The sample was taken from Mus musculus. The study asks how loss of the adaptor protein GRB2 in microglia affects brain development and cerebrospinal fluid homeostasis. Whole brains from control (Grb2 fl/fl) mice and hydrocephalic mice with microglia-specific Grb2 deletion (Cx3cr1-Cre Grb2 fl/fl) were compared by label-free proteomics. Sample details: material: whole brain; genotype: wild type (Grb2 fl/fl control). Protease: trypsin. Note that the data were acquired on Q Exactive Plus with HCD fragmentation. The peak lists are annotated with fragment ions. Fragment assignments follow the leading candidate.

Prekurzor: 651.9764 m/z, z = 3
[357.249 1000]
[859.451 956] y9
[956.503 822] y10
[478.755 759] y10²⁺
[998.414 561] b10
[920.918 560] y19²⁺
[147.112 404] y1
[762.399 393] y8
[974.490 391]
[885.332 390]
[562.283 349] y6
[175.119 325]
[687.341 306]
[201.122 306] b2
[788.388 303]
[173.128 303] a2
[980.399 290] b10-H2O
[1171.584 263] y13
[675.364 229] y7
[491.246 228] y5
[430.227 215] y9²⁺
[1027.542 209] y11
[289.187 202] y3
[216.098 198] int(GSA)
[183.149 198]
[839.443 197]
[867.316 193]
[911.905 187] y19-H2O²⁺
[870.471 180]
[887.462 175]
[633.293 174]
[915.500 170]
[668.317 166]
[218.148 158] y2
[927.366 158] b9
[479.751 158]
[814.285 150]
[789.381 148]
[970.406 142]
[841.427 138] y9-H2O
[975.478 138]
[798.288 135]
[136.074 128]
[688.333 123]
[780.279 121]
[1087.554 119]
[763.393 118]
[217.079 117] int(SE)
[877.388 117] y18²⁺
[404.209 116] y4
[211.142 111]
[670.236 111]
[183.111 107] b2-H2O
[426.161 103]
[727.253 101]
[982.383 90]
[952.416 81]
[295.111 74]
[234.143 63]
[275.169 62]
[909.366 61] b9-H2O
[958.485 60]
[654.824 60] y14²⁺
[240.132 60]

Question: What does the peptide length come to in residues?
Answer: Peptide length = 20 residues.

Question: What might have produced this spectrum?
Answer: ISEDSNHGSAPPSLASDAAK
Certainty: 99%
Alternatives: nothing close

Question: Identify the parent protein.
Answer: 1-phosphatidylinositol 4,5-bisphosphate phosphodiesterase beta-1 (Plcb1, Q9Z1B3), residues 1173 to 1192 (shared; other genes: 1).

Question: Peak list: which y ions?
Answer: y1, y2, y3, y4, y5, y6, y7, y8, y9, y10, y11, y13, y14, y18 and y19.

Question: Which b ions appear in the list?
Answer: b2, b9 and b10.

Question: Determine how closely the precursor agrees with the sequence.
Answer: Calculation gives m/z 651.9765, hence an error of -0.1 ppm.